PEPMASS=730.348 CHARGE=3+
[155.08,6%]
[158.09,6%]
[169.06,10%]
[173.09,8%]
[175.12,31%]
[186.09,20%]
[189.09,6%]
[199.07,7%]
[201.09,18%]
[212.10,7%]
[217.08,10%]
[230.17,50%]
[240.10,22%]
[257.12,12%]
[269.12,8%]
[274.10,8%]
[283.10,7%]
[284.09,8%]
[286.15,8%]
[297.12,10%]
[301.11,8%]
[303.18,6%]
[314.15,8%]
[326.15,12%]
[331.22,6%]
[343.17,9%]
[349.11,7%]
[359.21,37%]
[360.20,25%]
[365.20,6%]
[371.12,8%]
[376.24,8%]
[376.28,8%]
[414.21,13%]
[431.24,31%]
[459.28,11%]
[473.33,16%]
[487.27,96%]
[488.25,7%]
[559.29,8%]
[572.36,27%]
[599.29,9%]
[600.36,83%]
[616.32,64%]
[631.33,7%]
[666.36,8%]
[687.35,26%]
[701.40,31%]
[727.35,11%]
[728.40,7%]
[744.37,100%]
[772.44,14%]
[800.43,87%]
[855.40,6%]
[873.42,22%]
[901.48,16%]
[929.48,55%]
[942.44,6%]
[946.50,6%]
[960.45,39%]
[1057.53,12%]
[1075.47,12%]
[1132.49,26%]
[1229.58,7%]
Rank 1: (+229.16)-EQLEAEQGDSEGAGQAGQR
ID confidence: confident
Other contenders: nothing close
Modifications: a TMT 6/10/11-plex tag on the N-terminus
Chemical formula: C84[13C]4H142N27[15N]O37
Monoisotopic mass: 2188.0195 Da
Explained intensity: 84%
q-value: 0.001
Observed mass: 2188.022 Da
Fragment annotation: y1 = 175.12; y2 = 303.18; y3 = 360.20; y4 = 431.24; y5 = 559.29; y6 = 616.32; y7 = 687.35; y8 = 744.37; y9 = 873.42; y10 = 960.45; y11 = 1075.47; y12 = 1132.49; b1 = 359.21; b2 = 487.27; b3 = 600.36; b5 = 800.43; b6 = 929.48; b7 = 1057.53; b9 = 1229.58; y1-NH3 = 158.09; y2-NH3 = 286.15; y3-NH3 = 343.17; y4-NH3 = 414.21; y6-NH3 = 599.29; y8-NH3 = 727.35; y9-H2O = 855.40; y10-H2O = 942.44; a1 = 331.22; a2 = 459.28; a3 = 572.36; a5 = 772.44; a6 = 901.48; EA-CO internal = 173.09; QG internal = 186.09; SE-CO internal = 189.09; SE-H2O internal = 199.07; EA internal = 201.09; SE internal = 217.08; AGQ internal = 257.12; SEG internal = 274.10; QGD internal = 301.11; GAGQ internal = 314.15; intact tag = 230.17

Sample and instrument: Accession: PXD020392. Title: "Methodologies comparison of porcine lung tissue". Derived from Sus scrofa domesticus. Sample details: material: lung tissue; tmt mix: control and hydrogen sulfide inhalation lung samples; fraction: fraction 4. Protease for the digest: trypsin. Precursors were fragmented using HCD; instrument: Orbitrap Fusion Lumos.